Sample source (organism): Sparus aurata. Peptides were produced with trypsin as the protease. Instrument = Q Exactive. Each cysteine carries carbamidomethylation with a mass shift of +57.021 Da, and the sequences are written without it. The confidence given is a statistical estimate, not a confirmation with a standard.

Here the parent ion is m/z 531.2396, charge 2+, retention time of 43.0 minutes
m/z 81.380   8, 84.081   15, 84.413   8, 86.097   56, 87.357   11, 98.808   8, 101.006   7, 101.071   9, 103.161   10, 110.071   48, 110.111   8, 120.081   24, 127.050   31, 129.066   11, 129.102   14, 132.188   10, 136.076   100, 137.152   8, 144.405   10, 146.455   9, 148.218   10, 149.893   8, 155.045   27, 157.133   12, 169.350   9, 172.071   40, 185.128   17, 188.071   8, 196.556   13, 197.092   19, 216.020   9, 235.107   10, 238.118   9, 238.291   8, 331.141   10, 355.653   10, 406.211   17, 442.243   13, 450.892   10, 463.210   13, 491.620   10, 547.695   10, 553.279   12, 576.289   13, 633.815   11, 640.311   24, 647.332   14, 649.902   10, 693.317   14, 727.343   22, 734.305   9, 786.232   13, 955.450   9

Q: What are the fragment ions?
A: {"406.211": "y3 +MQK", "553.279": "y4 +F", "640.311": "y5 +S", "727.343": "y6 +S", "172.071": "b2 +GN", "129.102": "y1-H2O", "155.045": "b2-NH3", "84.081": "imm(K-NH3)", "101.071": "imm(Q)", "120.081": "imm(F)", "136.076": "imm(Y)"}

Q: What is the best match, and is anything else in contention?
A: GNYSSFMQK - confident